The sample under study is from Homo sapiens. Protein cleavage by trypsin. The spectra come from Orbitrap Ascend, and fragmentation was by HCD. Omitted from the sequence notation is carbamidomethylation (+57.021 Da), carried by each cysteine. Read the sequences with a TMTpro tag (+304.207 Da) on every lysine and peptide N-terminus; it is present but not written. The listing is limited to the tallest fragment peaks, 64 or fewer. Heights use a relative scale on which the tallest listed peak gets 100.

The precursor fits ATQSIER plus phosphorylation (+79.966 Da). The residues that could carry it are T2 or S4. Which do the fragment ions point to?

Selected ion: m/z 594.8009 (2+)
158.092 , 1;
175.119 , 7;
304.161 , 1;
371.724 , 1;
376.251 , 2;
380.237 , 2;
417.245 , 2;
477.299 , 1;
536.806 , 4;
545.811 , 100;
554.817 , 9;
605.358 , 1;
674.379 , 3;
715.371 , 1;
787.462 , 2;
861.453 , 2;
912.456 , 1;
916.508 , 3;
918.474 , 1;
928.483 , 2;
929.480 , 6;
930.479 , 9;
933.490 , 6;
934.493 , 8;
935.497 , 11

The site turns out to be S4: ATQS(ph)IER. Evidence: b2 at 477.299 and b3 at 605.358. Fits S4. Does not fit T2.

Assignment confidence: very high
What each peak is:
| m/z | ion |
|---|---|
| 175.119 | y1 |
| 304.161 | y2 |
| 417.245 | y3 |
| 376.251 | b1 |
| 477.299 | b2 |
| 605.358 | b3 |
| 158.092 | y1-NH3 |
| 715.371 | y6-H3PO4 |
| 674.379 | b4-H3PO4 |
| 787.462 | b5-H3PO4 |
| 916.508 | b6-H3PO4 |
| 545.811 | precursor-H3PO4²⁺ |